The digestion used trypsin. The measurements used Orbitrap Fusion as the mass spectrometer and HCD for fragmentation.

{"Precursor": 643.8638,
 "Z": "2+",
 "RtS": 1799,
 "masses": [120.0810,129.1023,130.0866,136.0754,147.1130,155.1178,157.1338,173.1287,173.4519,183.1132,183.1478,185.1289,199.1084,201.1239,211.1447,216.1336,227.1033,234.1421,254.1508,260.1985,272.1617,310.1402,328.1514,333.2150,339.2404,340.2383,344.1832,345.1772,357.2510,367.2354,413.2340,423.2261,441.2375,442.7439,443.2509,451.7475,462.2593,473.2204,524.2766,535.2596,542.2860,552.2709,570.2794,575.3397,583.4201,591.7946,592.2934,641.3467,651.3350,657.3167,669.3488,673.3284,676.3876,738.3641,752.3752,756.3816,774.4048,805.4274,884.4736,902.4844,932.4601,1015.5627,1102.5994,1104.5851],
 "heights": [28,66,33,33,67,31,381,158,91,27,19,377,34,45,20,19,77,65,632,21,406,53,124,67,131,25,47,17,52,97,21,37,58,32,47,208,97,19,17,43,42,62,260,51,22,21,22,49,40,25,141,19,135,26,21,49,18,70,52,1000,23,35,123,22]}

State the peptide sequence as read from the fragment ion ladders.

Precursor m/z 643.8638 at 2+ works out to 1285.713 Da neutral mass.

y ladder as read from the C-terminus, with water plus a proton (19.018) as the base:
y1 147.1130: +128.0952 = K
y2 234.1421: +87.0291 = S
y3 333.2150: +99.0729 = V
y4 462.2593: +129.0443 = E
y5 575.3397: +113.0804 = L/I
y6 676.3876: +101.0479 = T
y7 805.4274: +129.0398 = E
y8 902.4844: +97.0570 = P
y9 1015.5627: +113.0783 = L/I
y10 1102.5994: +87.0367 = S
Last y -> MH+ (whole peptide): 184.12 = possibly A + L/I (order not shown)

Start at 1.007 (a proton) and follow the b series from the N-terminus:
b2 185.1289: +184.1216 = possibly A + L/I (order not shown)
b3 272.1617: +87.0328 = S

Together the steps give <gap 184.1216>SLPETLEVSK, with each open stretch written as its mass. Leu and Ile weigh the same, so both are written L.

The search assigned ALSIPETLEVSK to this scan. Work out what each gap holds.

184.1216: AL, 184.121 by calculation
Whole peptide: calculated 1285.713 Da, measured 1285.713.

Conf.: very high, 99%
What each peak is: 147.1130 = y1; 234.1421 = y2; 333.2150 = y3; 462.2593 = y4; 575.3397 = y5; 676.3876 = y6; 805.4274 = y7; 902.4844 = y8; 451.7475 = y8^2+; 1015.5627 = y9; 1102.5994 = y10; 185.1289 = b2; 272.1617 = b3; 129.1023 = y1-H2O; 130.0866 = y1-NH3; 216.1336 = y2-H2O; 884.4736 = y8-H2O; 442.7439 = y8-H2O^2+; 254.1508 = b3-H2O; 367.2354 = b4-H2O; 157.1338 = a2; 173.1287 = int. LS-CO; 183.1132 = int. LS-H2O; 183.1478 = int. IP-CO; 199.1084 = int. PE-CO; 201.1239 = int. LS; 211.1447 = int. IP; 227.1033 = int. PE; 310.1402 = int. PET-H2O; 328.1514 = int. PET; 344.1832 = int. ETL; 441.2375 = int. IPET; 443.2509 = int. TLEV; 570.2794 = int. PETLE; 669.3488 = int. PETLEV